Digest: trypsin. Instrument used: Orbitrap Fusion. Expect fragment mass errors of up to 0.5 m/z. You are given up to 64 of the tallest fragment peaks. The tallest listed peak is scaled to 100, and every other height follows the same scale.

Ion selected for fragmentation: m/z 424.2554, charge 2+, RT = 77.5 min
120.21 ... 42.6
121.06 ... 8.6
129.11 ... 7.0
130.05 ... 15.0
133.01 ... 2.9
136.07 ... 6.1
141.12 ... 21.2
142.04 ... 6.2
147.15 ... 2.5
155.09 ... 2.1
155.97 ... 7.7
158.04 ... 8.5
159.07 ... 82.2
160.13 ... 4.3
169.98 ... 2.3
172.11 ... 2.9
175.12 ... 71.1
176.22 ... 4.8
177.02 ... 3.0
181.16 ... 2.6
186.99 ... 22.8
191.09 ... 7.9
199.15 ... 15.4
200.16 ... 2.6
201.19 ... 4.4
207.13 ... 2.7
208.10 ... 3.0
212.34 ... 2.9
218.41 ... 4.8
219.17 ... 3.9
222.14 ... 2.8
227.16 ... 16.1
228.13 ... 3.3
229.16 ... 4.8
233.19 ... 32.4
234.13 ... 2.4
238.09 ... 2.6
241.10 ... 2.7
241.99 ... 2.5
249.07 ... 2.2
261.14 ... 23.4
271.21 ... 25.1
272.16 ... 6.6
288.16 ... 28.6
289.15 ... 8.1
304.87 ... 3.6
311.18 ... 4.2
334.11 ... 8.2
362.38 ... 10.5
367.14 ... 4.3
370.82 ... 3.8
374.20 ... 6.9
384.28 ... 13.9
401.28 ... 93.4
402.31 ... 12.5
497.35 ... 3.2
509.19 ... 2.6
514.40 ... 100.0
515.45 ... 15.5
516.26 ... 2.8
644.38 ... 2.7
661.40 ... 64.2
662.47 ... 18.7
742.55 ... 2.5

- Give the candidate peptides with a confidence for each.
  * DAFLLIR (0.99)

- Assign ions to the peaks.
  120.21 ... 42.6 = Imm-F
121.06 ... 8.6 = ?
129.11 ... 7.0 = ?
130.05 ... 15.0 = ?
133.01 ... 2.9 = ?
136.07 ... 6.1 = ?
141.12 ... 21.2 = ?
142.04 ... 6.2 = ?
147.15 ... 2.5 = ?
155.09 ... 2.1 = ?
155.97 ... 7.7 = ?
158.04 ... 8.5 = y1-NH3
159.07 ... 82.2 = a2
160.13 ... 4.3 = ?
169.98 ... 2.3 = ?
172.11 ... 2.9 = ?
175.12 ... 71.1 = y1
176.22 ... 4.8 = ?
177.02 ... 3.0 = ?
181.16 ... 2.6 = ?
186.99 ... 22.8 = b2
191.09 ... 7.9 = ?
199.15 ... 15.4 = ?
200.16 ... 2.6 = ?
201.19 ... 4.4 = ?
207.13 ... 2.7 = ?
208.10 ... 3.0 = ?
212.34 ... 2.9 = ?
218.41 ... 4.8 = ?
219.17 ... 3.9 = ?
222.14 ... 2.8 = ?
227.16 ... 16.1 = ?
228.13 ... 3.3 = ?
229.16 ... 4.8 = ?
233.19 ... 32.4 = ?
234.13 ... 2.4 = ?
238.09 ... 2.6 = ?
241.10 ... 2.7 = ?
241.99 ... 2.5 = ?
249.07 ... 2.2 = ?
261.14 ... 23.4 = ?
271.21 ... 25.1 = y2-NH3
272.16 ... 6.6 = ?
288.16 ... 28.6 = y2
289.15 ... 8.1 = ?
304.87 ... 3.6 = ?
311.18 ... 4.2 = ?
334.11 ... 8.2 = b3
362.38 ... 10.5 = ?
367.14 ... 4.3 = ?
370.82 ... 3.8 = ?
374.20 ... 6.9 = ?
384.28 ... 13.9 = y3-NH3
401.28 ... 93.4 = y3
402.31 ... 12.5 = y3 13C
497.35 ... 3.2 = y4-NH3
509.19 ... 2.6 = ?
514.40 ... 100.0 = y4
515.45 ... 15.5 = y4 13C
516.26 ... 2.8 = ?
644.38 ... 2.7 = y5-NH3
661.40 ... 64.2 = y5
662.47 ... 18.7 = y5 13C
742.55 ... 2.5 = ?

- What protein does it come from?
  Uncharacterized protein (MSMEG2042, A4ZHS1), residues 58 to 64.

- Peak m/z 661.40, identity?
  m/z 661.40 = y5; the last 5 residues (FLLIR), charge 1+.